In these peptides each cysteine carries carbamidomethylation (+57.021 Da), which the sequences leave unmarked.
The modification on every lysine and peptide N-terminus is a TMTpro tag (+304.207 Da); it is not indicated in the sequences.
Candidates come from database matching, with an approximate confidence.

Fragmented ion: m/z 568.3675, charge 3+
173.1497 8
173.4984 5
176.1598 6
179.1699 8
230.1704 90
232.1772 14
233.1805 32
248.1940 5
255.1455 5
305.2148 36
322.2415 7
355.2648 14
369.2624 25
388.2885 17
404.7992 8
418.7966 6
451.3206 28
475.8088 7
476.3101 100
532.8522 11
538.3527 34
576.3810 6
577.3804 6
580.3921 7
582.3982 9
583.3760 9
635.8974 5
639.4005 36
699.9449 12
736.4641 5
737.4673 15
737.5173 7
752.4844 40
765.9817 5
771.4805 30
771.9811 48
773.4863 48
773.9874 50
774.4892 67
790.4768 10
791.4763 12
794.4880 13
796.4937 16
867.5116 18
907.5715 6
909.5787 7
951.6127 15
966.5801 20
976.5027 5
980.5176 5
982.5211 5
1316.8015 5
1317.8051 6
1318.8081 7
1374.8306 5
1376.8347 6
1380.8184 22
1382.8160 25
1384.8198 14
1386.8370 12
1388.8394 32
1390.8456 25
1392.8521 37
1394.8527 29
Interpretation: KVDITSK
Conf.: 99%
Modified residues: only the fixed ones; Formula: C58[13C]21H138N12[15N]6O21; Calculated monoisotopic mass: 1702.0811 Da; Source protein: Endophilin-A2 (Sh3gl1, O35964); Location: 39-45; Residues the ladder does not order: none
Assigned peaks: 305.2148 = cleaved tag; 369.2624 = b1++; 418.7966 = b2++; 451.3206 = y1; 476.3101 = b3++; 532.8522 = b4++; 538.3527 = y2; 583.3760 = b5++; 639.4005 = y3; 737.5173 = b1; 752.4844 = y4; 867.5116 = y5; 951.6127 = b3; 966.5801 = y6

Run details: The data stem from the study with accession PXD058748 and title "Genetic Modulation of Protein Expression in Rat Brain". This one is from Rattus norvegicus. Recorded for this sample: material: whole brain. Proteins were proteolysed with trypsin. Fragmentation: HCD; instrument: Orbitrap Fusion.